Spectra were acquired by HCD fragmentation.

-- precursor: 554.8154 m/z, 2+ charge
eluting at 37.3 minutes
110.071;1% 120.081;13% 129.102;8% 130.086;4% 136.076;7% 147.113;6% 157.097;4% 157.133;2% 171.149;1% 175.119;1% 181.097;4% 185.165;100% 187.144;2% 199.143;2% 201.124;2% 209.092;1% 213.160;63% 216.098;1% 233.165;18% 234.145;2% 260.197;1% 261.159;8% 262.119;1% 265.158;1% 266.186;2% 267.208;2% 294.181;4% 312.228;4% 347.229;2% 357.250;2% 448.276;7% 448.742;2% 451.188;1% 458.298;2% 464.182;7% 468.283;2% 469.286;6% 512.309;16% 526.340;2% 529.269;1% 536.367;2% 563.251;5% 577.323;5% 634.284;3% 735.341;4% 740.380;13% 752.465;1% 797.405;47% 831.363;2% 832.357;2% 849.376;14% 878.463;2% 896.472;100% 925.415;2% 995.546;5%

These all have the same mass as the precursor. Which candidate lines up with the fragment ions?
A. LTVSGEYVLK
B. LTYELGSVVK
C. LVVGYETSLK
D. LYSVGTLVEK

LVVGYETSLK, candidate C. Matched b and y fragment ions: 3 for A, 2 for B, 12 for C and 2 for D.

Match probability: 0.99
Identified fragments: [(129.10, "y1-18"), (130.09, "y1-17"), (136.08, "Imm-Y"), (147.11, "y1"), (157.10, "int. VG"), (171.15, "int. VV-28"), (185.17, "a2"), (199.14, "int. VV"), (201.12, "int. SL"), (213.16, "b2"), (260.20, "y2"), (312.23, "b3"), (347.23, "y3"), (448.28, "y4"), (448.74, "y8^2"), (577.32, "y5"), (740.38, "y6"), (797.41, "y7"), (878.46, "y8-18"), (896.47, "y8"), (995.55, "y9")]